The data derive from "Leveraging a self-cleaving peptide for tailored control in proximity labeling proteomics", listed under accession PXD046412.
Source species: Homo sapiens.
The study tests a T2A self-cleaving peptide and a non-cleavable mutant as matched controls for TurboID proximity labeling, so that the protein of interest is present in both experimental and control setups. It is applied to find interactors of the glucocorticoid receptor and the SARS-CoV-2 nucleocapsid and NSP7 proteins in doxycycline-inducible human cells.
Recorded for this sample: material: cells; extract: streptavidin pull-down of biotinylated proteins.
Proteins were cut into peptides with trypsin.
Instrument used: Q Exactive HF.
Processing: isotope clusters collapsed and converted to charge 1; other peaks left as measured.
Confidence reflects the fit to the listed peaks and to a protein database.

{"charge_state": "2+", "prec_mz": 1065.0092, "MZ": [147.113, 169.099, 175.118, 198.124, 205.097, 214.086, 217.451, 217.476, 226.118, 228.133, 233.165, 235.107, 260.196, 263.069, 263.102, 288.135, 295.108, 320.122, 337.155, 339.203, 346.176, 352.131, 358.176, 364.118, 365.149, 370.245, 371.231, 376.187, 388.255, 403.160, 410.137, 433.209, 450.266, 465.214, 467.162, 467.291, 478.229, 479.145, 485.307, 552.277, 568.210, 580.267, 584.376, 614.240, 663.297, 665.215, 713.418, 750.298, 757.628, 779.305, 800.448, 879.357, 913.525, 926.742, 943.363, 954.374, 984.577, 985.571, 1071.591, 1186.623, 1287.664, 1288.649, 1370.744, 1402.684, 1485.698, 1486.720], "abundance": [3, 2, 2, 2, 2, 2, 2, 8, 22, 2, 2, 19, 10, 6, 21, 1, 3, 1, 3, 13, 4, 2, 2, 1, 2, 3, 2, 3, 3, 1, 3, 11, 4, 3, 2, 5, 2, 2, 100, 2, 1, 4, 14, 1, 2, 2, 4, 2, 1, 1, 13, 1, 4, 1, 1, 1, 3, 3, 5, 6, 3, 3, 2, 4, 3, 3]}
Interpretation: DFLGFM(ox)DTDSALSEVPQLK (99%)
Mods: oxidation on M6 | Chemical formula: C94H145N21O33S | Calculated mass: 2128.0034 Da | Mass error: +0.2 ppm | Bond coverage: 17 of 18 | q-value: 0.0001 | Protein's organism: Homo sapiens
Peak assignments:
- y1, 147.113
- y2, 260.196
- y3, 388.255
- y4, 485.307
- y5, 584.376
- y6, 713.418
- y7, 800.448
- y8, 913.525
- y9, 984.577
- y10, 1071.591
- y11, 1186.623
- y12, 1287.664
- y13, 1402.684
- b2, 263.102
- b3, 376.187
- b4, 433.209
- b5, 580.267
- y3-18, 370.245
- y3-17, 371.231
- b3-18, 358.176
- a2, 235.107
- a5, 552.277
- internal PQ-28, 198.124
- internal GF, 205.097
- internal PQ, 226.118
- internal M(ox)D, 263.069
- internal FM(ox), 295.108
- internal PQL, 339.203
- internal GFM(ox), 352.131
- internal M(ox)DT, 364.118
- internal FM(ox)D, 410.137
- internal LGFM(ox), 465.214
- internal GFM(ox)D, 467.162
- internal M(ox)DTD, 479.145